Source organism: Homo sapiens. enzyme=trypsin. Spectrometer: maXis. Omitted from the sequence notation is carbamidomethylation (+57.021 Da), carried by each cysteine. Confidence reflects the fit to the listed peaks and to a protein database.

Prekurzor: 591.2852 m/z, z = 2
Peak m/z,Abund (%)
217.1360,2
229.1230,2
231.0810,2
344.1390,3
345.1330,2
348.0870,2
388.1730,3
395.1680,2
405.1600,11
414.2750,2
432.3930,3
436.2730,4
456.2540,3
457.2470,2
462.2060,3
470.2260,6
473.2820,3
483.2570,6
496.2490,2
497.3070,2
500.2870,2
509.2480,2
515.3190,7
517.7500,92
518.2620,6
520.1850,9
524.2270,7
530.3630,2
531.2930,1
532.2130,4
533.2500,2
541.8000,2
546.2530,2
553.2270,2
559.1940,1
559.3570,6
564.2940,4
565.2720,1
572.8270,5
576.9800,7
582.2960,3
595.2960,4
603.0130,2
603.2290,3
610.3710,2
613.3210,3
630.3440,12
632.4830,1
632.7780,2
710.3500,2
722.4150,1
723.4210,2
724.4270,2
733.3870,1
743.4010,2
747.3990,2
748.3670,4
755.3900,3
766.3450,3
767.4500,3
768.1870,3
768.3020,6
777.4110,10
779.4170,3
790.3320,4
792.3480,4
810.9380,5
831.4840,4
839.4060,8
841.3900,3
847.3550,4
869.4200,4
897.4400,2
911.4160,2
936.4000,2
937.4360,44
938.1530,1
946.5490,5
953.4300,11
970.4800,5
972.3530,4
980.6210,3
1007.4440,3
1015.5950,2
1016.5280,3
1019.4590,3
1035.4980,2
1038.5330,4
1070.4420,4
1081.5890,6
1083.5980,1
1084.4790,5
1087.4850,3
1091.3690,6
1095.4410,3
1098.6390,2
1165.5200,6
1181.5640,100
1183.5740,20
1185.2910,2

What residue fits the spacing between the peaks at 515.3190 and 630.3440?
Between the peaks lies a gap of 115.0250, matching aspartate (D), for which the residue mass is 115.0269.

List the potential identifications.
  FPCFDTPAVK (0.99)

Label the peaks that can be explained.
y4 (414.28); y5 +T (515.32); y6 +D (630.34); y7 +F (777.41); y8 +C (937.44); y9++ +P (517.75); b3 +FPC (405.16); b6 +FDT (768.30); b8 +PA (936.40); y5-H2O (497.31); y6-NH3 (613.32); y9-NH3++ (509.25); b7-H2O (847.36); a2 (217.14); p (1181.56); PCFD internal (520.19)

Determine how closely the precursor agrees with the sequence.
The calculated m/z is 591.2866, so the error is -2.4 ppm.

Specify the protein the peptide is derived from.
Aminopeptidase RNPEPL1 (RNPEPL1, Q9HAU8), residues 206 to 215 (not unique: other genes encoding it, 1).

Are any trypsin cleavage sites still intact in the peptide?
Zero missed sites.